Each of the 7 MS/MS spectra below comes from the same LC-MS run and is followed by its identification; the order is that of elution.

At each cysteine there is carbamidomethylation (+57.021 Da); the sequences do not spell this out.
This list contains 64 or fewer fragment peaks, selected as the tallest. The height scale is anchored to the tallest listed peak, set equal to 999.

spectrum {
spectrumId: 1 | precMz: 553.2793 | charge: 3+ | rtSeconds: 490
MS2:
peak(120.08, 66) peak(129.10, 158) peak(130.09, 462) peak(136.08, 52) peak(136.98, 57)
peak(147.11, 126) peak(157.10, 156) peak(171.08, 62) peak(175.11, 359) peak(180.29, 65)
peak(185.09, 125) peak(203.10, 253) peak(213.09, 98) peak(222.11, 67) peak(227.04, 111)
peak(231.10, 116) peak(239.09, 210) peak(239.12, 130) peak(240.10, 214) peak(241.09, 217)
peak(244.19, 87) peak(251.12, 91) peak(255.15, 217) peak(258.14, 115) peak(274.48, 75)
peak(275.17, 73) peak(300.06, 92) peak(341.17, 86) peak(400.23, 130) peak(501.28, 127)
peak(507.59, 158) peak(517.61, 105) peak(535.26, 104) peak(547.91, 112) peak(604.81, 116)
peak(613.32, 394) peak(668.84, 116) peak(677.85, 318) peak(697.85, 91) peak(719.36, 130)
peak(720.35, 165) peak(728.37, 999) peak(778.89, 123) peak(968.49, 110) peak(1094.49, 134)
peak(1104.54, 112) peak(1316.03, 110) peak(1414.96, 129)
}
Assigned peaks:
400.23  y4
501.28  y5 +T
968.49  y9
613.32  y11^2+ +TR
677.85  y12^2+ +E
728.37  y13^2+ +T
778.89  y14^2+ +T
203.10  b2 +TT
255.15  y2-17
604.81  y11-17^2+
668.84  y12-18^2+
719.36  y13-18^2+
185.09  b2-18
175.11  a2
213.09  internal-TE-18
231.10  internal-TE
Ranking:
  TTTETRPQQNTGAPR (secure)

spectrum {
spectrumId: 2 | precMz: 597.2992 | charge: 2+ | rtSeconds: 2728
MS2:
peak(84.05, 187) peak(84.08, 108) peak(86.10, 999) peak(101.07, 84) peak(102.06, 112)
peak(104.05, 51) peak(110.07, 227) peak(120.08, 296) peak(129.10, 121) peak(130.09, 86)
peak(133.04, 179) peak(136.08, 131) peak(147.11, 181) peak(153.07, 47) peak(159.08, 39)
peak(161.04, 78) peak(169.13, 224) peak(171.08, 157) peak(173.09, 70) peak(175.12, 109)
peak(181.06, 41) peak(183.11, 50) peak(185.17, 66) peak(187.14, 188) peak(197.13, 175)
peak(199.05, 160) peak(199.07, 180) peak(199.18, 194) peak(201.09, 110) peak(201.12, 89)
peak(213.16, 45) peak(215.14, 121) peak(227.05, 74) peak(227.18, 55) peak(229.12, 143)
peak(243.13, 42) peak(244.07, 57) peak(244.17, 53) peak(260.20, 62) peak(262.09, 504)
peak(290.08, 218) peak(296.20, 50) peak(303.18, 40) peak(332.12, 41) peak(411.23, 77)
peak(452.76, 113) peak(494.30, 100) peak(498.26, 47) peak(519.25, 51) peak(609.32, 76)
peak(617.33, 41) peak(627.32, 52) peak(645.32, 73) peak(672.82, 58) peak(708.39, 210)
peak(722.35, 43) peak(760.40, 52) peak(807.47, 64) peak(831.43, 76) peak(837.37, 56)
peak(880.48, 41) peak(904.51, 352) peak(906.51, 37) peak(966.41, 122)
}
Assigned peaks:
147.11  y1 +K
260.20  y2 +I
494.30  y4 +SF
609.32  y5 +D
708.39  y6 +V
807.47  y7 +V
904.51  y8 +P
452.76  y8^2+
290.08  b2 +CE
129.10  y1-18
130.09  y1-17
133.04  a1
262.09  a2
169.13  internal-PV-28
197.13  internal-PV
296.20  internal-PVV
411.23  internal-PVVD
498.26  internal-PVVDS
645.32  internal-PVVDSF
84.05  imm E-18
84.08  imm K-17
86.10  imm L/I
102.06  imm E
120.08  imm F
Ranking:
  CEPVVDSFIK (secure)

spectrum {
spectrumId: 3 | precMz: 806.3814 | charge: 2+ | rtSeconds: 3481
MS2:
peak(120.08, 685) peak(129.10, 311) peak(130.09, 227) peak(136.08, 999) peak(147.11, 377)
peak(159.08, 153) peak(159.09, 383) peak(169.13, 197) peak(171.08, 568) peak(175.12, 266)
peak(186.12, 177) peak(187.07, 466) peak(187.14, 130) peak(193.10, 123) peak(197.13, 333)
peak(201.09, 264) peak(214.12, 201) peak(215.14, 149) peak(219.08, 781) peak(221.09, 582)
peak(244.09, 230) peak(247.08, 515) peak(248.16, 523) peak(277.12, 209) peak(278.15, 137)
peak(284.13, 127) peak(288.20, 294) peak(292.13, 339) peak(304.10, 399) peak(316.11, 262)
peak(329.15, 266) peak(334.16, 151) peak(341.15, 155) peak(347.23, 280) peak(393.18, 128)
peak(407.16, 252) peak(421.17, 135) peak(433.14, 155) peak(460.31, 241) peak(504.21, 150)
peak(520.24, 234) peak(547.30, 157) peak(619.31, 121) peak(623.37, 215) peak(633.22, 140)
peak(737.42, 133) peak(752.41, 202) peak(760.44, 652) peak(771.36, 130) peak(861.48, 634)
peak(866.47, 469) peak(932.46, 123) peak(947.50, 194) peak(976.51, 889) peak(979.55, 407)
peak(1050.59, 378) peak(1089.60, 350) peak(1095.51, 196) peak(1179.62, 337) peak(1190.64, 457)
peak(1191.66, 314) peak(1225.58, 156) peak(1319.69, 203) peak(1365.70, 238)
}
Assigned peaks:
147.11  y1 +K
248.16  y2 +T
347.23  y3 +V
460.31  y4 +L
623.37  y5 +Y
752.41  y6 +E
866.47  y7 +N
979.55  y8 +L
1050.59  y9 +A
1179.62  y10 +E
1365.70  y12 +GE
247.08  b2 +DM
304.10  b3 +G
433.14  b4 +E
633.22  b6 +EA
129.10  y1-18
130.09  y1-17
219.08  a2
316.11  internal-GEE
407.16  internal-NEY
520.24  internal-LNEY
136.08  imm Y
Ranking:
  DMGEEALNEYLVTK (secure)

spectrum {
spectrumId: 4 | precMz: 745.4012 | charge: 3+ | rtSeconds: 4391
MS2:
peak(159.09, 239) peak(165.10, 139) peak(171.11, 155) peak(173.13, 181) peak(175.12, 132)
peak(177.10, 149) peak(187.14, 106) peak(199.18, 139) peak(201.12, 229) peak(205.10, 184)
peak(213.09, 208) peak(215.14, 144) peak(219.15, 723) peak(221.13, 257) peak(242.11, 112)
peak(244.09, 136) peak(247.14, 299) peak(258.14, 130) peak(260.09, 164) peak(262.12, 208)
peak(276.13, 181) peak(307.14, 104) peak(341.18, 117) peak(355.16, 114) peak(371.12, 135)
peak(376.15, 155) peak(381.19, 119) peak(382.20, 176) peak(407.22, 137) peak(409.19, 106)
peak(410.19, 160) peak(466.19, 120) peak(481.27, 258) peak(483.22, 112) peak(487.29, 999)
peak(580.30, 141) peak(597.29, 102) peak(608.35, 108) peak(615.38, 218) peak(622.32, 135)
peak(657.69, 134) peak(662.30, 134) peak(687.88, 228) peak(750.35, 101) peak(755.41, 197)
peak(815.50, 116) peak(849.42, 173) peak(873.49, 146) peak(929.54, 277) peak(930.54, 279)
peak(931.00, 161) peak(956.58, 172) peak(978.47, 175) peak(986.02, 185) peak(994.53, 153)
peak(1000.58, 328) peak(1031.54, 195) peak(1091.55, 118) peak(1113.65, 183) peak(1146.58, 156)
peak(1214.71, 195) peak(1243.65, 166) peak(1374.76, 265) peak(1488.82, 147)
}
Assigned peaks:
487.29  y5
615.38  y6 +K
815.50  y8 +SL
929.54  y9 +N
1000.58  y10 +A
1113.65  y11 +L
1214.71  y12 +T
1374.76  y13 +C
687.88  y13^2+
994.53  y19^2+
247.14  b2 +VF
986.02  b19-18^2+
219.15  a2
242.11  internal-PGS
258.14  internal-GSL
260.09  internal-DGS
341.18  internal-PGSV
930.54  y9 iso1
Ranking:
  VFQDGSLLCTLANSLKPGSVK (probable)

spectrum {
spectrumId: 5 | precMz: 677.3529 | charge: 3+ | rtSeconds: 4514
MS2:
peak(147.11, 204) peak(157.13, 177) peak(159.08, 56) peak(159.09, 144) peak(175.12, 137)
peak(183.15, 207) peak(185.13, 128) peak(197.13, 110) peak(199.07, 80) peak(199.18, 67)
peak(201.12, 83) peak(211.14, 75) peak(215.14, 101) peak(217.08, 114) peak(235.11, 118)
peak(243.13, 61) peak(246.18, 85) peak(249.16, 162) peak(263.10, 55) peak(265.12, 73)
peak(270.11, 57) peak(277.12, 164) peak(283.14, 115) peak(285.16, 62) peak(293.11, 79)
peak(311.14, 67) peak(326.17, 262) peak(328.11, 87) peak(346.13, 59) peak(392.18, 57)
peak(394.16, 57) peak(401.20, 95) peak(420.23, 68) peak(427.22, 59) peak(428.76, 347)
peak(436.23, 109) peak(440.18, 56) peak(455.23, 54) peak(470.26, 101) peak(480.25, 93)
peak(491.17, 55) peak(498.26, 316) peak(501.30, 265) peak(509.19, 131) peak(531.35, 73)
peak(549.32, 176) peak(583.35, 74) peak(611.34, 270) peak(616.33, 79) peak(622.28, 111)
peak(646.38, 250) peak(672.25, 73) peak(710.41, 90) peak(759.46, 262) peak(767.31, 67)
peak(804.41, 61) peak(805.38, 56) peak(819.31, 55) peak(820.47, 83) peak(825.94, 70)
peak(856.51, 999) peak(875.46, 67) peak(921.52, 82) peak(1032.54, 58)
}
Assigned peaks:
147.11  y1 +K
246.18  y2 +V
531.35  y5 +TAI
646.38  y6 +D
759.46  y7 +L
856.51  y8 +P
428.76  y8^2+
392.18  b3 +IYD
622.28  b5 +TE
249.16  a2
326.17  internal-PLD
394.16  internal-TEY
401.20  internal-LDTA
427.22  internal-PLDT
440.18  internal-EYF
498.26  internal-PLDTA
509.19  internal-YDTE
611.34  internal-PLDTAI
Ranking:
  IYDTEYFEIPLDTAIVK (secure)

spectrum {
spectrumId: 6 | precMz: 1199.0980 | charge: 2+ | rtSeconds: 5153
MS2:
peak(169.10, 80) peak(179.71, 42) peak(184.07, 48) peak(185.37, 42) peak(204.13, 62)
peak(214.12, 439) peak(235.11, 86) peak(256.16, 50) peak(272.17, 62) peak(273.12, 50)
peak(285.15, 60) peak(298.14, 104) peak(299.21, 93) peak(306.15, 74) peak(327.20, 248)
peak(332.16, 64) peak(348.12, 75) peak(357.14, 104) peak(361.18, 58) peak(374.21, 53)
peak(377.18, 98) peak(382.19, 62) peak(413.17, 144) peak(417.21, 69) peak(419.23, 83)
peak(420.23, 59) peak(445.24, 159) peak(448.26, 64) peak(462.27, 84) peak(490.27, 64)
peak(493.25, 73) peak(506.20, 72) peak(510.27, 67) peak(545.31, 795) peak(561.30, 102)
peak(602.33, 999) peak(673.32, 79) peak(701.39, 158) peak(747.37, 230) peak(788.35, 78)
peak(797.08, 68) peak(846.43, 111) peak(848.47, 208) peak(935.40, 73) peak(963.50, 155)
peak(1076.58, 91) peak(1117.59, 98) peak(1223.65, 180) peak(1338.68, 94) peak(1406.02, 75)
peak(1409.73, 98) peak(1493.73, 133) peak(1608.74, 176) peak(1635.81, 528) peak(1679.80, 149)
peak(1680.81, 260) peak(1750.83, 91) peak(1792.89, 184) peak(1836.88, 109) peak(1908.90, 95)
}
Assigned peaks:
204.13  y2 +GK
448.26  y4 +PF
545.31  y5 +P
602.33  y6 +G
701.39  y7 +V
848.47  y8 +F
963.50  y9 +D
1076.58  y10 +L
1223.65  y11 +F
1338.68  y12 +D
1409.73  y13 +A
1635.81  y15 +PE
1836.88  y17 +SN
214.12  b3 +AAA
327.20  b4 +L
490.27  b5 +Y
561.30  b6 +A
299.21  a4
235.11  internal-YA
256.16  internal-AAL
273.12  internal-ASN
298.14  internal-PEA
413.17  internal-PEAD
419.23  internal-AALY
673.32  internal-PEADFL
Ranking:
  AAALYASNPEADFLDFVGPPFGK (secure)

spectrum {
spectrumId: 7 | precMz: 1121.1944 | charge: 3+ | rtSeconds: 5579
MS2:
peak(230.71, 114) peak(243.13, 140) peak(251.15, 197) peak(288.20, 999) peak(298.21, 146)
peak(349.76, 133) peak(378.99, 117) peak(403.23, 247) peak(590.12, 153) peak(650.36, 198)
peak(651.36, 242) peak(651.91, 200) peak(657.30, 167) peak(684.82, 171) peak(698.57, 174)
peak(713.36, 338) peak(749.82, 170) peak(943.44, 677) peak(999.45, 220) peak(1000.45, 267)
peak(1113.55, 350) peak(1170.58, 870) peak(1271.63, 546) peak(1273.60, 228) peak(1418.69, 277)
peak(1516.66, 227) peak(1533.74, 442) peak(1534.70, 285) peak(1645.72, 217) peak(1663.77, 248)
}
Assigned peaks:
288.20  y2 +LR
403.23  y3 +D
713.36  y5 +YF
943.44  y7 +TE
1113.55  y9 +GL
1170.58  y10 +G
1271.63  y11 +T
1418.69  y12 +F
1533.74  y13 +D
251.15  b2 +LH
657.30  b6
999.45  b9 +NLD
1645.72  y14-17
684.82  b14-18^2+
749.82  b15-17^2+
243.13  internal-LE
1000.45  b9 iso1
Ranking:
  LHGGYENLDGGTTAEALEDFTGGLTEYFDLR (probable)

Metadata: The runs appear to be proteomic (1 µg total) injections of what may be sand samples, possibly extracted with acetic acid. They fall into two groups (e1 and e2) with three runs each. The digest was prepared with trypsin. The spectra were recorded with HCD fragmentation.